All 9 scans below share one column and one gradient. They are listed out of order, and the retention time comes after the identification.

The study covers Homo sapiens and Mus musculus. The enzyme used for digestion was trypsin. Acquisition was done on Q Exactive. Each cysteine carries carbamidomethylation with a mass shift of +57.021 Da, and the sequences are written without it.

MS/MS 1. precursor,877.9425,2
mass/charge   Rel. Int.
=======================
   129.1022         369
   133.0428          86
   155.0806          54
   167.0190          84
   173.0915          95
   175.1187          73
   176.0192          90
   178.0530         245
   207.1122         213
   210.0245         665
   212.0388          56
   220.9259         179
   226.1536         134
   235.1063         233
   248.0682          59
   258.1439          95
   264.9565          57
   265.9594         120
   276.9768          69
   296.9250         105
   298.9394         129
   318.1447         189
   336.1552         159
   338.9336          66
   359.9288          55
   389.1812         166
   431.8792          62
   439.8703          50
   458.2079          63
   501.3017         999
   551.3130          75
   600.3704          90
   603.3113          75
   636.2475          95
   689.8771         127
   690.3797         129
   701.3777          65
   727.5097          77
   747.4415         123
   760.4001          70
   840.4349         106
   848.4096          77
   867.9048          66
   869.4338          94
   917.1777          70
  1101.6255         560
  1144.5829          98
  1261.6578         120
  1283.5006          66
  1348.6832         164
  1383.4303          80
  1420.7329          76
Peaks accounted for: 501.3017 (y4), 600.3704 (y5 +V), 747.4415 (y6 +F), 1101.6255 (y10), 551.3130 (y10^2+), 1261.6578 (y11 +C), 1348.6832 (y12 +S), 235.1063 (b2 +SF), 336.1552 (b3 +T), 129.1022 (y1-H2O), 258.1439 (y2-H2O), 318.1447 (b3-H2O), 389.1812 (b4-H2O), 636.2475 (b6-H2O), 207.1122 (a2), 869.4338 (precursor-NH3^2+), 155.0806 (internal-TA-H2O), 173.0915 (internal-TA), 226.1536 (internal-PK), 248.0682 (internal-SC), 133.0428 (imm C(cam))
Top candidate: SFTASCPVSAFVPKEK
Confidence: secure
RT: 96.0 min

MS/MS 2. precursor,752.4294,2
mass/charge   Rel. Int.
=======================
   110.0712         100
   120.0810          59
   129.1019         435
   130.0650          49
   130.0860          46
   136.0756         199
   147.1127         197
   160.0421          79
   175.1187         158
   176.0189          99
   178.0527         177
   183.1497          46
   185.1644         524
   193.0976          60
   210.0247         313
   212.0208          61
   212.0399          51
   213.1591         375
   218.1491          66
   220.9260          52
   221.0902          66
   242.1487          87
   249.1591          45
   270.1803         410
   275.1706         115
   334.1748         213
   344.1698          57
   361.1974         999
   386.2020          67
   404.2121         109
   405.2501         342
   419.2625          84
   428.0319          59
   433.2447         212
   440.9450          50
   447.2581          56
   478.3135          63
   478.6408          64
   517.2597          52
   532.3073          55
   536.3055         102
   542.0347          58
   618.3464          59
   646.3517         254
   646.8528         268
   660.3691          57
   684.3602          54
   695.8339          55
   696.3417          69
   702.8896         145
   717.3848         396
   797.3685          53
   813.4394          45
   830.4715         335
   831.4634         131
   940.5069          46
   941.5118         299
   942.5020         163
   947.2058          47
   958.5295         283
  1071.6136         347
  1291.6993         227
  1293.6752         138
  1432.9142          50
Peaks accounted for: 147.1127 (y1 +K), 218.1491 (y2 +A), 275.1706 (y3 +G), 404.2121 (y4 +E), 532.3073 (y5 +K), 660.3691 (y6 +Q), 717.3848 (y7 +G), 830.4715 (y8 +L), 958.5295 (y9 +Q), 1071.6136 (y10 +I), 536.3055 (y10^2+), 1291.6993 (y12 +GY), 646.3517 (y12^2+), 702.8896 (y13^2+ +L), 213.1591 (b2 +VL), 270.1803 (b3 +G), 433.2447 (b4 +Y), 129.1019 (y1-H2O), 130.0860 (y1-NH3), 386.2020 (y4-H2O), 813.4394 (y8-NH3), 185.1644 (a2), 405.2501 (a4), 193.0976 (internal-GY-CO), 221.0902 (internal-GY), 242.1487 (internal-IQ), 334.1748 (internal-LGY), 447.2581 (internal-LGYI), 136.0756 (imm Y), 646.8528 (y12^2+ 13C)
Top candidate: VLGYIQLGQKEGAK
Confidence: secure
RT: 79.7 min

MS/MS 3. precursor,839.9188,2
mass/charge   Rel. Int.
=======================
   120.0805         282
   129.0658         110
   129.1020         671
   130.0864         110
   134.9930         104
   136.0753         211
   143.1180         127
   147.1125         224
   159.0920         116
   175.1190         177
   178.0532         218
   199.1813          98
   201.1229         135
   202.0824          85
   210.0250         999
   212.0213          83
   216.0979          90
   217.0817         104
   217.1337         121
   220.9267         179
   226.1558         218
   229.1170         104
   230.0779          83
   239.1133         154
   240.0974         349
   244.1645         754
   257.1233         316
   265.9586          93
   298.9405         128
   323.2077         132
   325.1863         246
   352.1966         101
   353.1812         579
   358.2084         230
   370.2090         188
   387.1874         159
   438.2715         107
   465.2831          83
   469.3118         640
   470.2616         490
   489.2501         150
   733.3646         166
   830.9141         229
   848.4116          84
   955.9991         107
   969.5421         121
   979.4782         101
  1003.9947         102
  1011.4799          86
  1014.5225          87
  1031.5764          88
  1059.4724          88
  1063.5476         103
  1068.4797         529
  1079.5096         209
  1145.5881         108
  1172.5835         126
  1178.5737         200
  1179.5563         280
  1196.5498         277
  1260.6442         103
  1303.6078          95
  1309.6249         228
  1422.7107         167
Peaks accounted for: 147.1125 (y1 +K), 244.1645 (y2 +P), 358.2084 (y3 +N), 489.2501 (y4 +M), 733.3646 (y6 +ML), 848.4116 (y7 +D), 1011.4799 (y8 +Y), 1068.4797 (y9 +G), 1196.5498 (y10 +Q), 1309.6249 (y11 +L), 1422.7107 (y12 +L), 257.1233 (b2 +QQ), 370.2090 (b3 +L), 129.1020 (y1-H2O), 130.0864 (y1-NH3), 226.1558 (y2-H2O), 239.1133 (b2-H2O), 240.0974 (b2-NH3), 352.1966 (b3-H2O), 353.1812 (b3-NH3), 465.2831 (b4-H2O), 1059.4724 (b9-H2O), 1172.5835 (b10-H2O), 1303.6078 (b11-H2O), 830.9141 (precursor-H2O^2+), 136.0753 (imm Y)
Top candidate: QQLLQGYDMLMNPK
Confidence: secure
RT: 126.0 min

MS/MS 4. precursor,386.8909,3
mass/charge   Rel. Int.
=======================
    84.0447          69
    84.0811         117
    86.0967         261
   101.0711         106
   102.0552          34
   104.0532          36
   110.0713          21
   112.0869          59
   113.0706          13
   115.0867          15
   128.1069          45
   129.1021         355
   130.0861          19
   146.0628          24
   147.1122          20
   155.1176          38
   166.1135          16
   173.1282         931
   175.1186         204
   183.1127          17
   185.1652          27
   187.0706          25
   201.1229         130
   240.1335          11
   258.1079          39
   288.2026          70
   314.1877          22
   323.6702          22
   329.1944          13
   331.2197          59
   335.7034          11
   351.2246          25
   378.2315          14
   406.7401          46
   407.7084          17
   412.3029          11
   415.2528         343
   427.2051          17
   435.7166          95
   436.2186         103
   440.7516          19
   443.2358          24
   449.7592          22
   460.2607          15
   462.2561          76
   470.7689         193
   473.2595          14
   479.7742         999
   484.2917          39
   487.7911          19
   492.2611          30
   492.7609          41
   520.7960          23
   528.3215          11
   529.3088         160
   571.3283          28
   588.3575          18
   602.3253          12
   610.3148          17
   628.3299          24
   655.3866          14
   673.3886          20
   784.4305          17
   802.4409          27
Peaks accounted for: 175.1186 (y1 +R), 331.2197 (y2 +R), 166.1135 (y2^2+), 460.2607 (y3 +E), 588.3575 (y4 +K), 351.2246 (y5^2+ +L), 415.2528 (y7^2+ +GA), 479.7742 (y8^2+ +E), 529.3088 (y9^2+ +V), 201.1229 (b2 +TV), 443.2358 (y3-NH3), 571.3283 (y4-NH3), 378.2315 (y6-NH3^2+), 406.7401 (y7-NH3^2+), 470.7689 (y8-H2O^2+), 520.7960 (y9-NH3^2+), 183.1127 (b2-H2O), 173.1282 (a2), 187.0706 (internal-EG), 258.1079 (internal-EGA), 84.0447 (imm E-H2O), 84.0811 (imm K-NH3), 86.0967 (imm L/I), 102.0552 (imm E), 112.0869 (imm R-NH3)
Top candidate: TVEGALKERR
Confidence: secure
RT: 32.1 min

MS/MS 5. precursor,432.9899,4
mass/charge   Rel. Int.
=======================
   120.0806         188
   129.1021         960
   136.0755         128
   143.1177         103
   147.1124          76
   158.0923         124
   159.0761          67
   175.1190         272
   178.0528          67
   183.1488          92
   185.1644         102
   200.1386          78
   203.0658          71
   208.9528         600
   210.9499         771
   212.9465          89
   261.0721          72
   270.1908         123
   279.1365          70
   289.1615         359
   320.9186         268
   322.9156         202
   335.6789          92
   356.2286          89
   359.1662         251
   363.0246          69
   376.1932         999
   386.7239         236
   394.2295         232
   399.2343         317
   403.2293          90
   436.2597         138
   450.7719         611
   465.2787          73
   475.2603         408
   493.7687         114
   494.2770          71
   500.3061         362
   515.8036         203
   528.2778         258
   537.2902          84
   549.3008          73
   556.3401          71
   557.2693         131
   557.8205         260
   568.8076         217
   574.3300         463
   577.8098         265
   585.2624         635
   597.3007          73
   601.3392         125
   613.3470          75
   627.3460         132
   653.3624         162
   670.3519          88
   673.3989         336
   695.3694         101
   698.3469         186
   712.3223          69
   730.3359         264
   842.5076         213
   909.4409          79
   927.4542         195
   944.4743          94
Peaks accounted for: 147.1124 (y1 +K), 394.2295 (y6^2+), 450.7719 (y7^2+ +L), 500.3061 (y8^2+ +V), 557.8205 (y9^2+ +D), 601.3392 (y10^2+ +S), 270.1908 (b2 +RL), 399.2343 (b3 +E), 528.2778 (b4 +E), 730.3359 (b6 +SD), 129.1021 (y1-H2O), 549.3008 (y9-NH3^2+), 597.3007 (b5-H2O), 712.3223 (b6-H2O)
Top candidate: RLEESDVLQEARRK
Confidence: secure
Looks chimeric with: SDRPELTGAKVVVSGGR/4 at m/z 432.74, with 175.1190 (y1), 203.0658 (b2), 289.1615 (y3), 359.1662 (b3), 376.1932 (y4), 475.2603 (y5), 574.3300 (y6), 585.2624 (b5), 673.3989 (y7), 698.3469 (b6), 927.4542 (b9)
RT: 62.5 min

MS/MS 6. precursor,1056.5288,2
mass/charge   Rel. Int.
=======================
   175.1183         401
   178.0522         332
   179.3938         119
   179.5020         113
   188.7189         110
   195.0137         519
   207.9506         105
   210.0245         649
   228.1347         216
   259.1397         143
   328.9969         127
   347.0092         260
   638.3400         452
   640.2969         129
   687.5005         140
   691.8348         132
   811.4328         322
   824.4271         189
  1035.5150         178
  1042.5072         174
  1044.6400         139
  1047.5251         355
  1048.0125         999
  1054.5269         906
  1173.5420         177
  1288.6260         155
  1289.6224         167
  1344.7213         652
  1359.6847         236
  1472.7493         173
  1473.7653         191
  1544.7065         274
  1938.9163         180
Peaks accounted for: 175.1183 (y1 +R), 640.2969 (y5), 824.4271 (y7 +AI), 1173.5420 (y10 +DAY), 1544.7065 (y13 +NEQ), 228.1347 (b2 +LN), 811.4328 (b7), 1054.5269 (b9 +QD), 1288.6260 (b11 +AY), 1359.6847 (b12 +A), 1472.7493 (b13 +I), 259.1397 (y2-NH3), 1047.5251 (precursor-H2O^2+), 1048.0125 (precursor-NH3^2+), 1289.6224 (b11 13C), 1473.7653 (b13 13C)
Top candidate: LNIARNEQDAYAINSYTR
Confidence: secure
RT: 91.2 min

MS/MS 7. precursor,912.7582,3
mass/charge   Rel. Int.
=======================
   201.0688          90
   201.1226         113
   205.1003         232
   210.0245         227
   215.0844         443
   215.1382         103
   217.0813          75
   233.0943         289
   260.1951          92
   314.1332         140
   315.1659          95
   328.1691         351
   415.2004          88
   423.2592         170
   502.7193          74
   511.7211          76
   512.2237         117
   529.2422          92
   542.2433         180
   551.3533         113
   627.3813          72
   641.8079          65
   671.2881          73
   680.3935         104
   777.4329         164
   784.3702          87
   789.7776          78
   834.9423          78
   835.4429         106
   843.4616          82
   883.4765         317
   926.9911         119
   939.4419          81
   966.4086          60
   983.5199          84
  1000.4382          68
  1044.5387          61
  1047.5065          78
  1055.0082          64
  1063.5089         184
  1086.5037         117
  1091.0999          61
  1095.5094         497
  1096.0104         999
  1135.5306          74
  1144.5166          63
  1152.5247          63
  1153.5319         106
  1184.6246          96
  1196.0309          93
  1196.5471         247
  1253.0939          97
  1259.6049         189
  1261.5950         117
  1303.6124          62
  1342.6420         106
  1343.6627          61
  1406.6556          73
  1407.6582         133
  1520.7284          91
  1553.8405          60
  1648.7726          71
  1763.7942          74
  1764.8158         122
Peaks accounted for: 260.1951 (y2 +IK), 423.2592 (y3 +Y), 551.3533 (y4 +K), 680.3935 (y5 +E), 843.4616 (y6 +Y), 1259.6049 (y10), 1406.6556 (y11 +M(ox)), 1648.7726 (y13 +EL), 1763.7942 (y14 +D), 1095.5094 (y18^2+), 1152.5247 (y19^2+ +N), 1196.0309 (y20^2+ +S), 233.0943 (b2 +MT), 1342.6420 (y11-CH4SO), 1063.5089 (y18-CH4SO^2+), 1086.5037 (y18-H2O^2+), 215.0844 (b2-H2O), 328.1691 (b3-H2O), 415.2004 (b4-H2O), 529.2422 (b5-H2O), 205.1003 (a2), 314.1332 (internal-PSE), 315.1659 (internal-LSN), 542.2433 (internal-PSELD), 671.2881 (internal-PSELDE), 1096.0104 (y18^2+ 13C)
Top candidate: MTLSNPSELDELM(ox)SEEAYEKYIK
Confidence: secure
RT: 129.4 min

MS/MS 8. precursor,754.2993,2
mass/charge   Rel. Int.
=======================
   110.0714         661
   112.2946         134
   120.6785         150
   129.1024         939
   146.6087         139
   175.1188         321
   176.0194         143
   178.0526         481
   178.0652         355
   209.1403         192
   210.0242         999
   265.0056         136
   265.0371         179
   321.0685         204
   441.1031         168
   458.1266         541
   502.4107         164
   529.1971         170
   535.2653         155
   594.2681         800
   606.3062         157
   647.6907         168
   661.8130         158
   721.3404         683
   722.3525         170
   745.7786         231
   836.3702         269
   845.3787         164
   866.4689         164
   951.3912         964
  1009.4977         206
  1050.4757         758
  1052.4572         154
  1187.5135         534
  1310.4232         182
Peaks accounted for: 175.1188 (y1 +R), 535.2653 (y4 +CLS), 721.3404 (y5 +W), 836.3702 (y6 +D), 951.3912 (y7 +D), 1050.4757 (y8 +V), 1187.5135 (y9 +H), 594.2681 (y9^2+), 321.0685 (b2 +CC), 458.1266 (b3 +H), 745.7786 (precursor-NH3^2+), 110.0714 (imm H)
Top candidate: CCHVDDWCLSR
Confidence: secure
RT: 74.2 min

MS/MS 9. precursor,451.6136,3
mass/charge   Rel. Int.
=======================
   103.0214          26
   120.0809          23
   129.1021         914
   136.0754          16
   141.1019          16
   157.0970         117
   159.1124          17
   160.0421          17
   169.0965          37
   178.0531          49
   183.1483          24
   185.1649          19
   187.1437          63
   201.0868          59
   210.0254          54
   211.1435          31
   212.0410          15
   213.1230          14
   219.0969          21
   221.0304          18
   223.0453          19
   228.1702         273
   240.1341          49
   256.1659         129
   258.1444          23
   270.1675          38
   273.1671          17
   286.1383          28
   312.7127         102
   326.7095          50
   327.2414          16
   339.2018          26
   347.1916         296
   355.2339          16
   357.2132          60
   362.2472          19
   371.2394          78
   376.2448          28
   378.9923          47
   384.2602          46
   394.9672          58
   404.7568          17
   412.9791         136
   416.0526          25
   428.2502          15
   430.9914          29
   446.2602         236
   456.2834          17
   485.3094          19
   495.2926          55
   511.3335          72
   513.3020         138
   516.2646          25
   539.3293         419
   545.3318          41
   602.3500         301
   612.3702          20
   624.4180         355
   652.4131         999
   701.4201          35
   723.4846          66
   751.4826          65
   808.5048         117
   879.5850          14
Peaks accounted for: 219.0969 (y2 +EA), 347.1916 (y3 +K), 446.2602 (y4 +V), 545.3318 (y5 +V), 273.1671 (y5^2+), 602.3500 (y6 +G), 701.4201 (y7 +V), 371.2394 (b3 +TLR), 539.3293 (b5 +PA), 270.1675 (b5^2+), 652.4131 (b6 +L), 326.7095 (b6^2+), 751.4826 (b7 +V), 376.2448 (b7^2+), 808.5048 (b8 +G), 404.7568 (b8^2+), 201.0868 (y2-H2O), 428.2502 (y4-H2O), 187.1437 (a2), 511.3335 (a5), 624.4180 (a6), 723.4846 (a7), 129.1021 (internal-VG-CO), 141.1019 (internal-PA-CO), 157.0970 (internal-VG), 169.0965 (internal-PA), 228.1702 (internal-VK), 240.1341 (internal-KE-H2O), 256.1659 (internal-VGV), 258.1444 (internal-KE), 327.2414 (internal-VVK), 339.2018 (internal-VKE-H2O), 355.2339 (internal-VGVV), 357.2132 (internal-VKE), 384.2602 (internal-GVVK), 456.2834 (internal-VVKE)
Top candidate: TLRPALVGVVKEA
Confidence: secure
RT: 83.8 min